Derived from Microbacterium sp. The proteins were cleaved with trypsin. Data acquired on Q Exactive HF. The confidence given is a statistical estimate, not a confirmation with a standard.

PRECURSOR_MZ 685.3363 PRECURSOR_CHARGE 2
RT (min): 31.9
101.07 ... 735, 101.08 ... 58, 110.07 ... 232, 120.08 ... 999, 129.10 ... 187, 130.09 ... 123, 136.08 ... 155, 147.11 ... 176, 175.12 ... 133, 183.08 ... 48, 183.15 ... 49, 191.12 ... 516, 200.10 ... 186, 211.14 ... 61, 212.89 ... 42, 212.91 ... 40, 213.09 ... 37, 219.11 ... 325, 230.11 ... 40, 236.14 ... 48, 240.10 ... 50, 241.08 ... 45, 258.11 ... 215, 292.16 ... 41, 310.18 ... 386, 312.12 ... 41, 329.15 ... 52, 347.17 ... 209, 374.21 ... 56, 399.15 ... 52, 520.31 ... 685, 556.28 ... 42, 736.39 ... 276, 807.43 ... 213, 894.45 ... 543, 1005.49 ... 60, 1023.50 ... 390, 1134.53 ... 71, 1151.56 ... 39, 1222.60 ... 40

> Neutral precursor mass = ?
1368.658 Da, obtained as 2 × (m/z − 1.00728).

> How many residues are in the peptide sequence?
Peptide length = 12 residues.

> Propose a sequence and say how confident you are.
FAQQ(deam)SASEPIYK (99%)

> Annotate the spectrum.
101.07  imm Q
120.08  imm F
129.10  y1-H2O
130.09  y1-NH3
136.08  imm Y
147.11  y1
183.15  internal PI-CO
191.12  a2
200.10  internal AQ
211.14  internal PI
219.11  b2
230.11  internal QQ(deam)-CO
258.11  internal QQ(deam)
292.16  y2-H2O
310.18  y2
329.15  internal AQQ(deam)
347.17  b3
374.21  internal PIY
520.31  y4
736.39  y6
807.43  y7
894.45  y8
1005.49  y9-H2O
1023.50  y9
1134.53  y10-NH3
1151.56  y10
1222.60  y11

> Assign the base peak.
For m/z 120.08, the assignment is imm F: the immonium ion of phenylalanine.

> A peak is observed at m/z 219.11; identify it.
Ion b2 is the peak at m/z 219.11: the first 2 residues (FA), charge 1+.